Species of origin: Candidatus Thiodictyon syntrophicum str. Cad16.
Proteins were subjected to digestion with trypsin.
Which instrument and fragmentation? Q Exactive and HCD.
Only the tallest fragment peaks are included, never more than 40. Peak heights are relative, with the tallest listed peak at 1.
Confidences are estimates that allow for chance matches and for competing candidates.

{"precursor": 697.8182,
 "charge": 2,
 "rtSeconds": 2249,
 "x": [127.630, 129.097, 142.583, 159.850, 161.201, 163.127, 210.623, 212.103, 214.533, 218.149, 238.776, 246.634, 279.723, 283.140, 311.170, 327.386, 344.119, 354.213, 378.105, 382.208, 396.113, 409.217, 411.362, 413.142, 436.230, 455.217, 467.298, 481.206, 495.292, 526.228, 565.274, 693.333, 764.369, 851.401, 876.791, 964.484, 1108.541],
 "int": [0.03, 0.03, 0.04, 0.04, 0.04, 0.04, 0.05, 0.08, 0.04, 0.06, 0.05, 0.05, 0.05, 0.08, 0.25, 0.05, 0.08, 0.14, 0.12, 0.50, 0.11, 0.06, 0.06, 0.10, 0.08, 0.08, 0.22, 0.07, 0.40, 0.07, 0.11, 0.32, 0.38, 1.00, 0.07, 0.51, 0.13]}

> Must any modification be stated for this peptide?
No modifications to list.

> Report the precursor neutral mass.
1393.622 Da, i.e. (m/z − 1.00728) × 2.

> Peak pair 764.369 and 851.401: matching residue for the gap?
The two peaks differ by 87.032; this matches serine (S), residue mass 87.032.

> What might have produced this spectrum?
1. DGNGSISAQEFNR - 99%

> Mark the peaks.
b_4	344.12
b_5-H2O	413.14
y_3	436.23
b_6-H2O	526.23
y_4	565.27
y_5	693.33
y_6	764.37
y_7	851.40
y_8	964.48
y_10	1108.54

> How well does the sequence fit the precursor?
Error -0.3 ppm vs. calculated m/z 697.8184.

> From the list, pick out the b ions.
b4.

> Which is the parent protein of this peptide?
EF-hand domain-containing protein (THSYN_18745, A0A2K8UB38), residues 44 to 56.